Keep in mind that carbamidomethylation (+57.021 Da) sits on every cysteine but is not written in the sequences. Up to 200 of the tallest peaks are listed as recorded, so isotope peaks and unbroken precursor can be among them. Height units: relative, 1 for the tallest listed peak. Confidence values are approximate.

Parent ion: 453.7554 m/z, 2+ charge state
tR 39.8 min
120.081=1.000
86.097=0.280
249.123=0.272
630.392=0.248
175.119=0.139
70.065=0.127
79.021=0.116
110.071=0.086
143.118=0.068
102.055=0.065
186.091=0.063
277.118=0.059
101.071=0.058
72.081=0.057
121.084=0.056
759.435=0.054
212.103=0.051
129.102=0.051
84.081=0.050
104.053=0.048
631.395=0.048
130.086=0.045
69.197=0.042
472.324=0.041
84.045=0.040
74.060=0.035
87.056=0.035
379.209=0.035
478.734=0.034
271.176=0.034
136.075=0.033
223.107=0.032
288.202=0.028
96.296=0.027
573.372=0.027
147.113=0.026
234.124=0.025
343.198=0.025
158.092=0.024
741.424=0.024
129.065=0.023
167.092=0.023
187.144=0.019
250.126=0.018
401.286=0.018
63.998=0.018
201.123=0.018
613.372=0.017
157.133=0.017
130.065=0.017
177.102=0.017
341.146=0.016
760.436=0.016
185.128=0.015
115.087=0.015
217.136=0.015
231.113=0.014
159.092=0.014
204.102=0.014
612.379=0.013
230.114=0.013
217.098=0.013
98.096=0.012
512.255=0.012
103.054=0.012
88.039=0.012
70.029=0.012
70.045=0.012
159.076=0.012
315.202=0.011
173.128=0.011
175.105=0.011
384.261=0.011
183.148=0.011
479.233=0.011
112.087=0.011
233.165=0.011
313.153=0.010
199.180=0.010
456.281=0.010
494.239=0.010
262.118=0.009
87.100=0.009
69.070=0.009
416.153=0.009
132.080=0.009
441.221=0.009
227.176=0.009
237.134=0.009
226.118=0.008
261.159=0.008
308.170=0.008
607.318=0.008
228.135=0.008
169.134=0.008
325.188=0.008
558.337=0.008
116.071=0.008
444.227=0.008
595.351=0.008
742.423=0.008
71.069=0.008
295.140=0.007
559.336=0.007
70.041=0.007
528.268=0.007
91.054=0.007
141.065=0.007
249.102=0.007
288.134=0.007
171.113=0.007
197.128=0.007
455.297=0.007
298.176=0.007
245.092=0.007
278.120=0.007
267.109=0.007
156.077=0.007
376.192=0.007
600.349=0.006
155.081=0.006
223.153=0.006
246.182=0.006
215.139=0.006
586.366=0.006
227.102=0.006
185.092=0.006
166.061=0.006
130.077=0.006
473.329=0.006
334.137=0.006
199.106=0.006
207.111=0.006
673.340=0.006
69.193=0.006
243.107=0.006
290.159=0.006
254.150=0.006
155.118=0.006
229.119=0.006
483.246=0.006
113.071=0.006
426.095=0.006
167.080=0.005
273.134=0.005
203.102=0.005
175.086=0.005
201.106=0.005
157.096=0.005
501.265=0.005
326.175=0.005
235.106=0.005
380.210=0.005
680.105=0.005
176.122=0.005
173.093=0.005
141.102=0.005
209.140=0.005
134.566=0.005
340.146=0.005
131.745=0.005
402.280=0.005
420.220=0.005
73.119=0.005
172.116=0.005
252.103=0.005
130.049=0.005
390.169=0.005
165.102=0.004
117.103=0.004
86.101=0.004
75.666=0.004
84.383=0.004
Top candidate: FEGTALLR (0.99)
Chemical formula: C41H67N11O12
Monoisotopic mass: 905.4971 Da
Error: -0.9 ppm
Matched intensity: 58%
Bond coverage: 7 of 7
Protein match: Lipopolysaccharide export system permease protein LptF (lptF, P0AFA0)
Species: Escherichia coli
Peak annotations: immonium T = 74.060 | immonium E-H2O = 84.045 | immonium L/I = 86.097 | immonium L/I+i = 87.100 | immonium E = 102.055 | immonium R-NH3 = 112.087 | immonium F = 120.081 | immonium F+i = 121.084 | internal-GT-H2O = 141.065 | internal-TA-H2O = 155.081 | internal-AL-CO = 157.133 | y1-NH3 = 158.092 | internal-GT = 159.076 | internal-TA = 173.093 | y1 = 175.119 | y1+i = 176.122 | internal-AL = 185.128 | internal-LL-CO = 199.180 | internal-GTA-H2O = 212.103 | internal-LL = 227.176 | internal-GTA = 230.114 | a2 = 249.123 | a2+i = 250.126 | y2-NH3 = 271.176 | b2 = 277.118 | b2+i = 278.120 | y2 = 288.202 | b3 = 334.137 | internal-GTAL = 343.198 | y3-NH3 = 384.261 | y3 = 401.286 | y4 = 472.324 | y4+i = 473.329 | y5 = 573.372 | y6-H2O = 612.379 | y6 = 630.392 | y6+i = 631.395 | y7-H2O = 741.424 | y7-H2O+i = 742.423 | y7 = 759.435 | y7+i = 760.436

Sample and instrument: organism=Escherichia coli. Peptides were produced with trypsin as the protease. Fragment spectra were generated by HCD and measured on Q Exactive.